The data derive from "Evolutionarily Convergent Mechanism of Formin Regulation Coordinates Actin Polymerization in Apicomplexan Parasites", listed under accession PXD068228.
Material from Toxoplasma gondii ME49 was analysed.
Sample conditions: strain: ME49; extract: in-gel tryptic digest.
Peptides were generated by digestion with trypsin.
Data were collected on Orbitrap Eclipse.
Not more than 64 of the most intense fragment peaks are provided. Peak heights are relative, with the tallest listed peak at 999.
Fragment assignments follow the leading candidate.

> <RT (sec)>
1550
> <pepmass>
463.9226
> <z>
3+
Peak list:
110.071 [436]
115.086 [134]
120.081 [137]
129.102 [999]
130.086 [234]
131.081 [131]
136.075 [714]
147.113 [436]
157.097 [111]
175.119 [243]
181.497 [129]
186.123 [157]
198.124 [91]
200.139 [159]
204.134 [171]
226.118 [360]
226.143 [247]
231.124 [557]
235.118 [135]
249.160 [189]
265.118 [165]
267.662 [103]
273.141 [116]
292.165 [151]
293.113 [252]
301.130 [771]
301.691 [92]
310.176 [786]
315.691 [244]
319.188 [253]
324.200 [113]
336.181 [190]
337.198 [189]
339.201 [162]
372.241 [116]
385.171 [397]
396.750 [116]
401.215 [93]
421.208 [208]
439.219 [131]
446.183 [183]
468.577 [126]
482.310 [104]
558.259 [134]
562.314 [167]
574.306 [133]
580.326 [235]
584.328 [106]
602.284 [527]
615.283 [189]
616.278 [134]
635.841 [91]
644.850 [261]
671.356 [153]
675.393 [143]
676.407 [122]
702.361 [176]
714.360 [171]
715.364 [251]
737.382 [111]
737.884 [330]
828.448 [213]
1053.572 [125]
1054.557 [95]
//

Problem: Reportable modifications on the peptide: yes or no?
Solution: No, there is none to report.

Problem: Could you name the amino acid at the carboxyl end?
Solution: Lysine [K].

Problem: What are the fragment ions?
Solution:
mz,ion
147.113,y1 +K
310.176,y2 +Y
439.219,y3 +E
602.284,y4 +Y
715.364,y5 +L
828.448,y6 +L
200.139,b2 +AK
337.198,b3 +H
562.314,b5 +PQ
675.393,b6 +L
129.102,y1-H2O
130.086,y1-NH3
292.165,y2-H2O
421.208,y3-H2O
319.188,b3-H2O
339.201,int. PQL
110.071,imm. H
136.075,imm. Y

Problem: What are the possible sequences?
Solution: AKHPQLLYEYK, probability 0.99

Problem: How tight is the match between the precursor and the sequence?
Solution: By calculation the m/z is 463.9224, which means an error of +0.5 ppm.

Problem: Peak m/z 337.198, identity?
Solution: m/z 337.198 represents b3, namely the first 3 residues (AKH), charge 1+.

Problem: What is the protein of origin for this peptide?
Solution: Casein kinase I (TGME49_289320, A0A125YW65), residues 65 to 75.

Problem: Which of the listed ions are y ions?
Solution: y1, y2, y3, y4, y5 and y6.